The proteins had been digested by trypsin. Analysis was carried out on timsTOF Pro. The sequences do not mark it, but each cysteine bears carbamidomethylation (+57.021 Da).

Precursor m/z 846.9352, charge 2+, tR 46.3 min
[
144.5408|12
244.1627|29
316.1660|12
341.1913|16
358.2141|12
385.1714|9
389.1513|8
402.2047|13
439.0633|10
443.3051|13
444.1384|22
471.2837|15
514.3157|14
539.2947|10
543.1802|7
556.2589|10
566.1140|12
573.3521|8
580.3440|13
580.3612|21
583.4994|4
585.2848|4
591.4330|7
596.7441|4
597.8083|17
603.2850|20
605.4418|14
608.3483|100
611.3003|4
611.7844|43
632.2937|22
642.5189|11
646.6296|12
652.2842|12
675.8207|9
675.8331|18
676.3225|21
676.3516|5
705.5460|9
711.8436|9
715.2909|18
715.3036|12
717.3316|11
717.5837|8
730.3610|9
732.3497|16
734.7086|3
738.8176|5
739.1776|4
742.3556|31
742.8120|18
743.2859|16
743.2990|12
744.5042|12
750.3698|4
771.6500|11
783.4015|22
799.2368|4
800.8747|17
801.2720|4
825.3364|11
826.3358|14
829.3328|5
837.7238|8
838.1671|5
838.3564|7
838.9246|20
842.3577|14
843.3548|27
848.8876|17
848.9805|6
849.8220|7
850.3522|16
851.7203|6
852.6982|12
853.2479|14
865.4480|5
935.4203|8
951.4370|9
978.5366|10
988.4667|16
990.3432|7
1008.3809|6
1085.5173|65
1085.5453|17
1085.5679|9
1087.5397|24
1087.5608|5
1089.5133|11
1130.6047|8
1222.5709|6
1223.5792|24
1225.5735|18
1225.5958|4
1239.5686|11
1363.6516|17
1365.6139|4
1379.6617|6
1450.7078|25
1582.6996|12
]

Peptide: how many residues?
It has 14 residues.

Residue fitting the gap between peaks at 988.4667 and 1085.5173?
A residue mass of 97.0528, that of proline (P), matches the observed gap of 97.0506.

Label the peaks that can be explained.
244.16: y(2), 608.35: b(5), 611.30: b(10)++, 632.29: y(5), 675.82: b(11)++, 988.47: y(8), 1085.52: y(9), 1222.57: y(10)

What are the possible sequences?
PLFLHPLNECEVPK
Confidence: very high, 99%

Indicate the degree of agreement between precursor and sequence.
Expected m/z 846.9425; deviation -8.7 ppm.